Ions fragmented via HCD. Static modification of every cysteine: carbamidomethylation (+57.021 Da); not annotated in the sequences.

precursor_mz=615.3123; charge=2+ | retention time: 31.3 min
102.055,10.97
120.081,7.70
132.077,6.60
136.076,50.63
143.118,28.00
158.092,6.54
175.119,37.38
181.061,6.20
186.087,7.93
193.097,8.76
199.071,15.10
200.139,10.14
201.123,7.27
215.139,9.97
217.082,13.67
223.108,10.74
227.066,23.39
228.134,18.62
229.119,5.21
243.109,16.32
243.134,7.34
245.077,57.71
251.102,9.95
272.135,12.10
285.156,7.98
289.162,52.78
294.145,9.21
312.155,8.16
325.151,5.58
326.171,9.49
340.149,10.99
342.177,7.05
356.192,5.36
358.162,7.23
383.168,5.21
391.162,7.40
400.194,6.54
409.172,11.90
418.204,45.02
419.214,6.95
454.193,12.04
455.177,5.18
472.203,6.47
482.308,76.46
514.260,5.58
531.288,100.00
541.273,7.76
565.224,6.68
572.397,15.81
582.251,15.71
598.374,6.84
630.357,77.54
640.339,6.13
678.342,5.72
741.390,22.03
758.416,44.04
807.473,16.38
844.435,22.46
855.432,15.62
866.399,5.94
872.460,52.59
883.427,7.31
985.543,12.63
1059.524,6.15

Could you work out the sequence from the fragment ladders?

The precursor sits at m/z 615.3123 with charge 2+, so the neutral mass is 1228.610 Da.

Take water plus a proton (19.018) as the start and read the y series from the C-terminus:
y1 175.119: +156.101 = R
y2 289.162: +114.043 = N
y3 418.204: +129.042 = E
y4 531.288: +113.084 = L/I
y5 630.357: +99.069 = V
y6 758.416: +128.059 = Q
y7 872.460: +114.044 = N
y8 985.543: +113.083 = L/I
From the last y ion up to MH+: 244.07 = a gap that may be D + E, or M(+15.99) + P (this step gives no order)

The b ladder begins at 1.007 (a proton) and is read from the N-terminus:
b2 245.077: +244.070 = a gap that may be D + E, or M(+15.99) + P (this step gives no order)
b3 358.162: +113.085 = L/I
b4 472.203: +114.041 = N

Sequence with mass gaps: [244.070 Da]LNQVLENR. L is written for L/I.

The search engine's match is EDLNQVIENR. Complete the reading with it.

ED accounts for the 244.070 gap (calc. 244.070).
Calculated mass 1228.605 Da; observed 1228.610 Da.

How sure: confident, 99%
Labelled peaks: 531.288 -> y4, 630.357 -> y5, 245.077 -> b2, 289.162 -> y2, 872.460 -> y7, 418.204 -> y3, 758.416 -> y6, 175.119 -> y1, 227.066 -> b2-H2O, 741.390 -> y6-NH3, 228.134 -> int. LN, 243.109 -> int. NQ, 582.251 -> b5-H2O, 855.432 -> y7-NH3, 217.082 -> a2, 985.543 -> y8, 272.135 -> y2-NH3, 454.193 -> b4-H2O, 340.149 -> b3-H2O, 102.055 -> a1, 200.139 -> int. LN-CO, 215.139 -> int. IE-CO, 243.134 -> int. IE, 201.123 -> int. DL-CO, 358.162 -> b3, 342.177 -> int. NQV, 158.092 -> y1-NH3, 400.194 -> y3-H2O, 472.203 -> b4, 514.260 -> y4-NH3, 356.192 -> int. LNQ, 229.119 -> int. DL, 455.177 -> b4-NH3